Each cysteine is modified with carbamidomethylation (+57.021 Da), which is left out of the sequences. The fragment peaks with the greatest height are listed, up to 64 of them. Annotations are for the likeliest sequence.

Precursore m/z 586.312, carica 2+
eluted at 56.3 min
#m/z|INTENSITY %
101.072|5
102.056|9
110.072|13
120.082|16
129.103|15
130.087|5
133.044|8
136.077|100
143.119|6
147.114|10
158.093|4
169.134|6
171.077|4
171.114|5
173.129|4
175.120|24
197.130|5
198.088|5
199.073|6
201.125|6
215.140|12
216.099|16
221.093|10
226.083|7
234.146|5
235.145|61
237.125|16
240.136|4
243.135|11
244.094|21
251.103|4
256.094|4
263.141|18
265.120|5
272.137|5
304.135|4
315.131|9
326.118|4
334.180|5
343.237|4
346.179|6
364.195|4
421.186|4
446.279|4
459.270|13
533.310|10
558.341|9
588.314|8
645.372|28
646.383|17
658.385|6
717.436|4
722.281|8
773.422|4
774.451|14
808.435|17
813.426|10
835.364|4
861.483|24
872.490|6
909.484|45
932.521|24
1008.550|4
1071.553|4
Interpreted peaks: 175.120 (y1), 459.270 (y4), 558.341 (y5), 645.372 (y6), 808.435 (y7), 909.484 (y8), 1008.550 (y9), 263.141 (b2), 158.093 (y1-NH3), 272.137 (y2-NH3), 346.179 (b3-H2O), 235.145 (a2), 143.119 (int VA-CO), 171.114 (int VA), 173.129 (int VT-CO), 201.125 (int VT), 237.125 (int TY-CO), 251.103 (int YS), 265.120 (int TY), 136.077 (Y immonium)
Best match: YVTYSVAVNR
ID confidence: 0.99
Alternatives: n/a
Modified residues: none
Chemical formula: C53H82N14O16
Monoisotopic mass: 1170.6033 Da
Backbone bonds with an ion: 7 of 9
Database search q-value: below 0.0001
Protein match: Single-stranded DNA-binding protein (RIM1, Q5AA01)
Protein positions: 41-50
Taxon: Candida albicans
Observed mass: 1170.609 Da
Order not shown by the fragments: A7-N9

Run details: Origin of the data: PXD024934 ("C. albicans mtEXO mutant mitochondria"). Sample: Candida albicans. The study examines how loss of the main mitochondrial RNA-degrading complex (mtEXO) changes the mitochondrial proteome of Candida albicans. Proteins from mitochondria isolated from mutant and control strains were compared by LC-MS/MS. Experimental condition: material: isolated mitochondria; extract: FASP trypsin digest. Protease for the digest: trypsin. For these measurements the instrument was LTQ Orbitrap Elite and fragmentation was done by HCD.